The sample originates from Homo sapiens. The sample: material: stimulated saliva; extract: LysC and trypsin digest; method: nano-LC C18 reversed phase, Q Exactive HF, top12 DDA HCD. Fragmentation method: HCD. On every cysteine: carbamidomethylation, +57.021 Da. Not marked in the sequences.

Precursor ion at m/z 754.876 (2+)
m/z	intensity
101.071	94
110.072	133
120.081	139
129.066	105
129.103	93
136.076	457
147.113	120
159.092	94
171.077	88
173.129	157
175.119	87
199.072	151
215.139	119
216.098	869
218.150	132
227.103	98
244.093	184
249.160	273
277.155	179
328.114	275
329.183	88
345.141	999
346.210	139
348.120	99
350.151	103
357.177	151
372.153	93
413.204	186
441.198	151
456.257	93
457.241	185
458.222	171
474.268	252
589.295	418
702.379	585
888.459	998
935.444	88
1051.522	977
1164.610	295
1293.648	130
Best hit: TNELYWLDQQAK
Match confidence: 0.99
Mods: none
Molecular formula: C68H101N17O22
Monoisotopic mass: 1507.7307 Da
Explained intensity: 87%
Bonds covered: 10 of 11
Protein match: Periplakin (PPL, O60437)
Position in protein: 223-234
Taxon: Homo sapiens
Precursor neutral mass: 1507.737 Da
Order taken from the database: T1-N2
What each peak is:
101.071	94	imm Q
110.072	133	n/a
120.081	139	n/a
129.066	105	n/a
129.103	93	y1-H2O
136.076	457	imm Y
147.113	120	y1
159.092	94	imm W
171.077	88	n/a
173.129	157	n/a
175.119	87	n/a
199.072	151	b2-NH3
215.139	119	n/a
216.098	869	b2
218.150	132	y2
227.103	98	n/a
244.093	184	internal NE
249.160	273	internal LY-CO
277.155	179	internal LY
328.114	275	b3-NH3
329.183	88	y3-NH3
345.141	999	b3
346.210	139	y3
348.120	99	n/a
350.151	103	internal YW
357.177	151	internal NEL
372.153	93	internal DQQ
413.204	186	n/a
441.198	151	b4-NH3
456.257	93	y4-H2O
457.241	185	y4-NH3
458.222	171	b4
474.268	252	y4
589.295	418	y5
702.379	585	y6
888.459	998	y7
935.444	88	n/a
1051.522	977	y8
1164.610	295	y9
1293.648	130	y10